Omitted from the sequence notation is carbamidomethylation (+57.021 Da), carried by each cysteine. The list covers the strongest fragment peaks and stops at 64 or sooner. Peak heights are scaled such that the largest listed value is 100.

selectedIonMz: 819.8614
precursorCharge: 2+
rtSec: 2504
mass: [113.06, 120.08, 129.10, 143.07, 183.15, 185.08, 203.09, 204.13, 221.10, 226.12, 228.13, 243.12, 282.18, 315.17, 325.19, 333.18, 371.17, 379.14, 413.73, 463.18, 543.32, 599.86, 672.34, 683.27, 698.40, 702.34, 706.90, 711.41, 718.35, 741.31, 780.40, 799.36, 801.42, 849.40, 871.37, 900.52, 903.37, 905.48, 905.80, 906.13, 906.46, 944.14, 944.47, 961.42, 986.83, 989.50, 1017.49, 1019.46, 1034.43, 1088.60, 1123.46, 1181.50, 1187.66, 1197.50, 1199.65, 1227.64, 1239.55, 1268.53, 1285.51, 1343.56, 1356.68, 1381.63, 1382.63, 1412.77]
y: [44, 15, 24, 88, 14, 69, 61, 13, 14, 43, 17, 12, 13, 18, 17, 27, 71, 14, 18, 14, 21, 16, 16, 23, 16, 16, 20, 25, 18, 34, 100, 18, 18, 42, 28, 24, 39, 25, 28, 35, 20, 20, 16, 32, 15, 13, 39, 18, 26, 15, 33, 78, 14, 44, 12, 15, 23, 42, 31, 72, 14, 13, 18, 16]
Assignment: CPLAYYGCTYSQR - very likely
Elemental formula: C71H103N19O22S2
Precursor error: +7.1 ppm
Intensity explained: 12%
Cleavages seen: 4 of 12
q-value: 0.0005
Organism: Homo sapiens
Observed mass: 1637.708 Da
Fragment ions: 371.17 (b3), 871.37 (y7), 1034.43 (y8), 1197.50 (y9), 1268.53 (y10)

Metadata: Sample origin: Homo sapiens. Cleavage enzyme: trypsin. The mass spectrometer used was Q Exactive HF, with HCD as the fragmentation method.